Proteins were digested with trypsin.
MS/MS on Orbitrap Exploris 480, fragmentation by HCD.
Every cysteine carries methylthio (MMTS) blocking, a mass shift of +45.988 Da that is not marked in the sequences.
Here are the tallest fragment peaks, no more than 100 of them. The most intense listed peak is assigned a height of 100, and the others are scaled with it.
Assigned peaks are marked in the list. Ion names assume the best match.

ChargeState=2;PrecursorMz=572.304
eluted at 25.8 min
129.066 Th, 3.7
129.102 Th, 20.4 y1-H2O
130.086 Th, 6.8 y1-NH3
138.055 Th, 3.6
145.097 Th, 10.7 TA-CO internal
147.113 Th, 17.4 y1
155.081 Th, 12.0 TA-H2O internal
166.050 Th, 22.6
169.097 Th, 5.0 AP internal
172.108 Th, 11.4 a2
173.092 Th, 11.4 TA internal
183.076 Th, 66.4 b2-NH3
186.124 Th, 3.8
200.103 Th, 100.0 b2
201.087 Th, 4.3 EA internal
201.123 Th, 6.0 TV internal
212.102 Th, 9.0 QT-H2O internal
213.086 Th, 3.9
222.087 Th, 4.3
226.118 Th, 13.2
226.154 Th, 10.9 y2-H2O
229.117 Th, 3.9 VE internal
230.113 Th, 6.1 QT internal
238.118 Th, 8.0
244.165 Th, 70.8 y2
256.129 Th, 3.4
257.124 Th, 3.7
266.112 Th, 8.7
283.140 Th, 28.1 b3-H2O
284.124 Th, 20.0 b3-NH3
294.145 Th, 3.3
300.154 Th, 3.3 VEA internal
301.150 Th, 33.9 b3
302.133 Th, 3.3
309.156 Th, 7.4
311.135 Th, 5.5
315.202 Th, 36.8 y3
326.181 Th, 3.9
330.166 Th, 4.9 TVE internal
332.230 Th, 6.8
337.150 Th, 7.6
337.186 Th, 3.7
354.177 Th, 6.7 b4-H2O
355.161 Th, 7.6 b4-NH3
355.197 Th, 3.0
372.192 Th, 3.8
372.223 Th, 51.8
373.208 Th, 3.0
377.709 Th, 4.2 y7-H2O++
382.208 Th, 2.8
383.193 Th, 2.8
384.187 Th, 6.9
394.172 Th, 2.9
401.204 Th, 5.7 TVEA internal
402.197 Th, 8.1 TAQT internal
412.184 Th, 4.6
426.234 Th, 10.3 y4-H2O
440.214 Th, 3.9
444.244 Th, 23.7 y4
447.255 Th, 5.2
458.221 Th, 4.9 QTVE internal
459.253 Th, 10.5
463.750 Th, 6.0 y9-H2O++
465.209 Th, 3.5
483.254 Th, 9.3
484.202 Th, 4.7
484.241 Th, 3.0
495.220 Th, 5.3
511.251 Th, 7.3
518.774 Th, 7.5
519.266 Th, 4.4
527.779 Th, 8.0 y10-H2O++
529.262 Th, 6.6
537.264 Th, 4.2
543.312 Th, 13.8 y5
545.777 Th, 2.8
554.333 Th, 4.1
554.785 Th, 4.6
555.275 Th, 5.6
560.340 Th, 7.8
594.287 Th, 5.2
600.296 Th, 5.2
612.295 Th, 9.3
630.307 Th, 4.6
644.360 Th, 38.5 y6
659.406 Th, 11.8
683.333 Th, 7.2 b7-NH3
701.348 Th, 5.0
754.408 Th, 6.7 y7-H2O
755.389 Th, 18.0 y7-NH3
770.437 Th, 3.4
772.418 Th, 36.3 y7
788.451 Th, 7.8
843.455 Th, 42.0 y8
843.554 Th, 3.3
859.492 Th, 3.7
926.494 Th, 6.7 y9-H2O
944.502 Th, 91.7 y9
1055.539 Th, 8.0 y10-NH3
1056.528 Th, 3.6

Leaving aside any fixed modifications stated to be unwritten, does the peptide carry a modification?
Modifications to report: none.

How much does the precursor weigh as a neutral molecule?
1142.593 Da, the result of (m/z minus 1.00728) times 2.

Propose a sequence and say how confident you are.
{"AQTAQTVEAPK": "near certain, 99%"}

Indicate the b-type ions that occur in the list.
b2 and b3.

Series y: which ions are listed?
y1, y2, y3, y4, y5, y6, y7, y8 and y9.